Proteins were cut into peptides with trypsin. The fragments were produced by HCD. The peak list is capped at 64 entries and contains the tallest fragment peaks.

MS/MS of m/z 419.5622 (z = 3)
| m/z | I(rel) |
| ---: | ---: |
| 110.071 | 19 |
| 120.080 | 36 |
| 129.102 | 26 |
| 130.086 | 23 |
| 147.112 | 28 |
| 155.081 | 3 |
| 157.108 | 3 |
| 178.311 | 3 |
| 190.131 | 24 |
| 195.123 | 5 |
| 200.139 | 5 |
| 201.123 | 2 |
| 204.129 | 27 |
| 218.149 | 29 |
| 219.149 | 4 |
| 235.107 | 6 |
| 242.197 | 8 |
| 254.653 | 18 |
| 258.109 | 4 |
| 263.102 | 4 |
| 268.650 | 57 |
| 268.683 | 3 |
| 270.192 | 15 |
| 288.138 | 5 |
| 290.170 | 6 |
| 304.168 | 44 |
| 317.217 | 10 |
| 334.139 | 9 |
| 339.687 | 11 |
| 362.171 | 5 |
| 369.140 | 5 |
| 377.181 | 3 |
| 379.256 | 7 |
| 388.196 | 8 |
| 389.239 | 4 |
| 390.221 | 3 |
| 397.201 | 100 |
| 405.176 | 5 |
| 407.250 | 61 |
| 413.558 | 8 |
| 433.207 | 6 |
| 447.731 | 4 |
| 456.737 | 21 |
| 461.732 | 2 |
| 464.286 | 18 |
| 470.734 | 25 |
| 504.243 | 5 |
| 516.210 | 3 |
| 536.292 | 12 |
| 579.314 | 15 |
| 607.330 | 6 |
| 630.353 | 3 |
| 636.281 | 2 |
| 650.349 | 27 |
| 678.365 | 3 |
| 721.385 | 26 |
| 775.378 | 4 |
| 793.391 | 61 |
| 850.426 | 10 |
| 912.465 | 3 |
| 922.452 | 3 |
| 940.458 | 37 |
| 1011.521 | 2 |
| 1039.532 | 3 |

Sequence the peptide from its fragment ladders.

The precursor's neutral mass is 1255.665 Da, given m/z 419.5622 and charge 3+.

y ladder (C-terminus first), start = water + proton (19.018):
y1 147.112: +128.094 = K
y2 218.149: +71.037 = A
y3 317.217: +99.068 = V
y4 464.286: +147.069 = F
y5 579.314: +115.028 = D
y6 650.349: +71.035 = A
y7 721.385: +71.036 = A
y8 850.426: +129.041 = E
Between the last y ion and the whole peptide (MH+): 406.25 = a gap that this step does not resolve

b ladder, read from the N-terminal end, beginning with a proton (1.007):
b2 270.192: +269.185 = a gap that fits L/I + R (order open)
b3 407.250: +137.058 = H
b4 536.292: +129.042 = E
b5 607.330: +71.038 = A
b6 678.365: +71.035 = A
b7 793.391: +115.026 = D
b8 940.458: +147.067 = F
b9 1039.532: +99.074 = V
The last b ion falls 199.13 short of MH+ minus water, which corresponds to a gap that fits A + K (order open)

Putting the steps together: [269.185]HEAADFVAK. This is not a full sequence.

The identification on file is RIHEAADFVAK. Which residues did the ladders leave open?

RI weighs 269.185, for the gap of 269.185.
The peptide's calculated mass is 1255.667 Da.

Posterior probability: 0.99
Fragment matches: 110.071 = Imm-H; 120.080 = Imm-F; 129.102 = y1-H2O+; 130.086 = y1-NH3+; 147.112 = y1+; 195.123 = b3-H2O++; 200.139 = y2-H2O+; 201.123 = y2-NH3+; 204.129 = b3++; 218.149 = y2+; 235.107 = internal-DF-CO; 242.197 = a2+; 258.109 = internal-AAD; 263.102 = internal-DF; 268.650 = b4++; 270.192 = b2+; 304.168 = b5++; 317.217 = y3+; 334.139 = internal-ADF; 339.687 = b6++; 362.171 = internal-DFV; 379.256 = a3+; 388.196 = b7-H2O++; 389.239 = b3-H2O+; 390.221 = b3-NH3+; 397.201 = b7++; 405.176 = internal-AADF; 407.250 = b3+; 413.558 = prec-H2O+++; 433.207 = internal-ADFV; 461.732 = b8-H2O++; 464.286 = y4+; 470.734 = b8++; 536.292 = b4+; 579.314 = y5+; 607.330 = b5+; 650.349 = y6+; 678.365 = b6+; 721.385 = y7+; 775.378 = b7-H2O+; 793.391 = b7+; 850.426 = y8+; 912.465 = a8+; 922.452 = b8-H2O+; 940.458 = b8+; 1039.532 = b9+